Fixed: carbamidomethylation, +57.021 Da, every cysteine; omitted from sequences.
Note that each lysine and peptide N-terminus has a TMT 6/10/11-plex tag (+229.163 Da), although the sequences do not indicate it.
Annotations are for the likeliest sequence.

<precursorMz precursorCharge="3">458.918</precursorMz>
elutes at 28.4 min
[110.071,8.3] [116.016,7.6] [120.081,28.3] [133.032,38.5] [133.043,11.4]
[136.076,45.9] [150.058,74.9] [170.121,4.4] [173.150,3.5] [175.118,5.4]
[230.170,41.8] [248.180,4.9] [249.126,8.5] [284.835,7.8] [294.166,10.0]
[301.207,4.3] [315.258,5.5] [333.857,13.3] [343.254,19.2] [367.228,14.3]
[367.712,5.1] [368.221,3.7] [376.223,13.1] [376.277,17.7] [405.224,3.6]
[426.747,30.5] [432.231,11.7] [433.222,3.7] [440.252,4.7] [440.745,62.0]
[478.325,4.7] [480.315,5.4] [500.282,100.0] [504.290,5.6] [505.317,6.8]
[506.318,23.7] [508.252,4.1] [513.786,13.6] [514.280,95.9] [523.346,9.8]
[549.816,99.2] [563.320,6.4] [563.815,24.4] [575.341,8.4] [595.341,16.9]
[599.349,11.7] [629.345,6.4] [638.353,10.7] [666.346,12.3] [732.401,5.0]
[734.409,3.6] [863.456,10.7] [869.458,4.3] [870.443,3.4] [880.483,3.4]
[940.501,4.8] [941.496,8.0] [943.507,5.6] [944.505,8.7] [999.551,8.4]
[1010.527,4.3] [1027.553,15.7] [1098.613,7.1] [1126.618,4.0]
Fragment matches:
- 150.058: y1 +M
- 249.126: y2 +V
- 367.228: b1 +H
- 480.315: b2 +I
- 595.341: b3 +D
- 376.223: b4^2 +R
- 880.483: b5 +E
- 440.745: b5^2
- 1027.553: b6 +F
- 514.280: b6^2
- 1126.618: b7 +V
- 563.815: b7^2
- 734.409: b4-17
- 367.712: b4-17^2
- 863.456: b5-17
- 432.231: b5-17^2
- 1010.527: b6-17
- 999.551: a6
- 433.222: internal REF
- 110.071: imm. H
- 120.081: imm. F
- 230.170: whole tag
Leading candidate: HIDREFVVM
Estimated probability: 0.99
Mods: only the fixed ones
Molecular formula: C59[13C]4H100N15[15N]O16S
Monoisotopic mass: 1373.7328 Da
Share of listed intensity explained: 43%
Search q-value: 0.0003
Protein: Ceruloplasmin (CP, P00450)
Taxon: Homo sapiens
Observed mass: 1373.732 Da
Order taken from the database: none

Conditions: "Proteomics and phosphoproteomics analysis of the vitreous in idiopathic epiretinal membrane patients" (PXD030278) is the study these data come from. Organism: Homo sapiens. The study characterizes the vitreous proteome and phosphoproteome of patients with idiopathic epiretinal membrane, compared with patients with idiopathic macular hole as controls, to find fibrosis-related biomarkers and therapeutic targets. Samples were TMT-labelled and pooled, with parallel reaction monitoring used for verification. Conditions of this sample: material: vitreous humor. The peptides result from digestion with trypsin. Instrument and fragmentation method: Orbitrap Exploris 480, HCD.